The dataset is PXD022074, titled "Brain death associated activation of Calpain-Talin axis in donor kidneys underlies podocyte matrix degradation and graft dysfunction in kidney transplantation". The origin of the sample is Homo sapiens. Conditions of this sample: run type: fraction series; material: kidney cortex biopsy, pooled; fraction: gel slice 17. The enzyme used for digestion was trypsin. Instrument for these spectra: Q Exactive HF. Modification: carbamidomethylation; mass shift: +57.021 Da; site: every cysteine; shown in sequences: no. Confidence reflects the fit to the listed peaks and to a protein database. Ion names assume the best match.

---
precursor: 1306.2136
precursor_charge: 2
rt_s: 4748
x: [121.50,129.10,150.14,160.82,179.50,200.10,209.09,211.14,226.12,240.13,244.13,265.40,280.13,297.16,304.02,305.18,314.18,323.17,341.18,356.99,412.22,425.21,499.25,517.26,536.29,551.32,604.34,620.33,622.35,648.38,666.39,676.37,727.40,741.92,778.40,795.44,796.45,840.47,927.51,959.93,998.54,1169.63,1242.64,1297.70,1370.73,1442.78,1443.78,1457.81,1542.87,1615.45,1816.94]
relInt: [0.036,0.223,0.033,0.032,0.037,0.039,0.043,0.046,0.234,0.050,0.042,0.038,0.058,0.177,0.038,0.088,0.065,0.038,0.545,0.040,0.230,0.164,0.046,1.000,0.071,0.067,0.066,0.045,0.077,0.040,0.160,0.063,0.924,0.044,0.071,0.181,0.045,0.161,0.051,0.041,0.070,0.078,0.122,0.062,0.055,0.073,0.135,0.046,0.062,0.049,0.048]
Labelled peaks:
305.18,y3
517.26,y5
727.40,y7
840.47,y8
927.51,y9
998.54,y10
1442.78,y14
226.12,b2
297.16,b3
425.21,b4
666.39,b6
795.44,b7
1169.63,b10
741.92,b13(2+)
499.25,y5-H2O
209.09,b2-NH3
280.13,b3-NH3
536.29,b5-NH3
648.38,b6-H2O
778.40,b7-NH3
676.37,b12-H2O(2+)
1297.70,precursor-NH3(2+)
200.10,int(AQ)
211.14,int(IP)
244.13,int(DK)
341.18,int(PDK)
412.22,int(PDKA)
551.32,int(PLPDK)
622.35,int(PLPDKA)
Call: (+26)-QAAQKLEQFVSILMASIPLPDKAS
Assignment confidence: good
Mass error: +1.4 ppm | Intensity explained: 78% | Bonds covered: 13 of 23 | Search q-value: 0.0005 | Species: Homo sapiens | Order not fixed by the main ion series: Q1-A2, K5-L6, Q8-V10, S11-L13, P18-L19, P20-D21, K22-S24